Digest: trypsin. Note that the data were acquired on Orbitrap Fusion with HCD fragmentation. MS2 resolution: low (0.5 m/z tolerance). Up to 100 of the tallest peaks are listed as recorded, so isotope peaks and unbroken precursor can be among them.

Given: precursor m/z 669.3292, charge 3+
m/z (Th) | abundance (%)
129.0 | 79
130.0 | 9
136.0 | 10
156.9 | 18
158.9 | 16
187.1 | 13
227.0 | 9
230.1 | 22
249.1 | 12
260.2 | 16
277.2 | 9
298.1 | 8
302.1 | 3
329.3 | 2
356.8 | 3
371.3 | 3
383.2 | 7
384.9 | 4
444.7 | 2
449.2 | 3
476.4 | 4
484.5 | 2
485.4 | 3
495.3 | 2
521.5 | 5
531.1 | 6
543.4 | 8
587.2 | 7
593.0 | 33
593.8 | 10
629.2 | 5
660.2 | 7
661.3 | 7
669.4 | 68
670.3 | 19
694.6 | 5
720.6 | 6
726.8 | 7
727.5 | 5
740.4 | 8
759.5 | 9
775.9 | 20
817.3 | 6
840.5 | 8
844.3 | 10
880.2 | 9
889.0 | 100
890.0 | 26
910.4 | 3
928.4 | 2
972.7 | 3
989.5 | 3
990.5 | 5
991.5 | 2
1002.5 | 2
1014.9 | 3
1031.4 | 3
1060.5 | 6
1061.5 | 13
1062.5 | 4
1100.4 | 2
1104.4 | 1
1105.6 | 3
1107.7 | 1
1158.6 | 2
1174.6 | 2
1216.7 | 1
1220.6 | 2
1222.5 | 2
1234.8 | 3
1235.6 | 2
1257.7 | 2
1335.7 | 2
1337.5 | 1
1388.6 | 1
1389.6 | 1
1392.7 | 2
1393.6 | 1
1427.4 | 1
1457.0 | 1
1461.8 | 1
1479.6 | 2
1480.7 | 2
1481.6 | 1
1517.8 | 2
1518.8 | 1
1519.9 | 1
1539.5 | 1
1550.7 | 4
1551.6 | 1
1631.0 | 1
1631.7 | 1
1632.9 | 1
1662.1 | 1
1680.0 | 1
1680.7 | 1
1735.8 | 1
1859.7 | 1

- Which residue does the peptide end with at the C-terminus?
  K, that is, lysine.

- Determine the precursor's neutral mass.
  Applying (m/z − 1.00728) × 3 yields 2004.966 Da.

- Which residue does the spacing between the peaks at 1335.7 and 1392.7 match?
  The residue mass of glycine (G) is 57.0, which matches the gap of 57.0.

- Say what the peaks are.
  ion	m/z
y2	260.2
y9	1105.6
y10	1234.8
y11	1335.7
y12	1392.7
y13^2	740.4
y14	1550.7
y14^2	775.9
y15^2	840.5
y16^2	889.0
y16^3	593.0
b2	230.1
b13^2	694.6
y1-18	129.0
y3-18	371.3
y7-18	844.3
y16-18^2	880.2
y10+i	1235.6
y12+i	1393.6
y14+i	1551.6

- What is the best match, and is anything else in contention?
  #1 TKPEASGTENEDKVMEIK	99%